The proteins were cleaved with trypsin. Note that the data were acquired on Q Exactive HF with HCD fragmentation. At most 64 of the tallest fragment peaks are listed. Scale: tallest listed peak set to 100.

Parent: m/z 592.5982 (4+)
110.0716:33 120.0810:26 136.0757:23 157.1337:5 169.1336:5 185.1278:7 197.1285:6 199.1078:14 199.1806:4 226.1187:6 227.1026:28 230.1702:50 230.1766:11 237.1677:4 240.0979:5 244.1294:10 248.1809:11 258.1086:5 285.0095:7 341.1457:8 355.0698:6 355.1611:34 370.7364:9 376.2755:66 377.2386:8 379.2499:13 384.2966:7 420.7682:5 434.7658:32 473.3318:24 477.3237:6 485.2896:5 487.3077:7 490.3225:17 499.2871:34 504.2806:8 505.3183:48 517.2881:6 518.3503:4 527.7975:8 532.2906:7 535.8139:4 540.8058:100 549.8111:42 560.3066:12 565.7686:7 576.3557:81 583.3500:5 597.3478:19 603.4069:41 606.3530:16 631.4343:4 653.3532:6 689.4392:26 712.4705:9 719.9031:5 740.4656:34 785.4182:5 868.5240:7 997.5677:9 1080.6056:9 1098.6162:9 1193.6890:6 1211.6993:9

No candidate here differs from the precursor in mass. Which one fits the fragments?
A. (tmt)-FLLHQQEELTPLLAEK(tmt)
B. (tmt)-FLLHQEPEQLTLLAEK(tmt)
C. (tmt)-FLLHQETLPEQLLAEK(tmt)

Selected: C, (tmt)-FLLHQETLPEQLLAEK(tmt).

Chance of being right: 99%
Annotation: 110.07 is imm(H), 120.08 is imm(F), 157.13 is int LA-CO, 185.13 is int LA, 199.11 is int PE-CO, 227.10 is int PE, 230.17 is tag ion, 240.10 is int QE-H2O, 258.11 is int QE, 355.16 is int PEQ, 370.74 is b(4)^2, 376.28 is y(1), 377.24 is b(1), 434.77 is b(5)^2, 487.31 is y(2)-H2O, 490.32 is b(2), 499.29 is b(6)^2, 505.32 is y(2), 540.81 is b(7)-H2O^2, 549.81 is b(7)^2, 576.36 is y(3), 597.35 is b(8)-H2O^2, 603.41 is b(3), 606.35 is b(8)^2, 689.44 is y(4), 712.47 is a(4), 740.47 is b(4), 868.52 is b(5), 997.57 is b(6), 1080.61 is b(7)-H2O, 1098.62 is b(7), 1193.69 is b(8)-H2O, 1211.70 is b(8)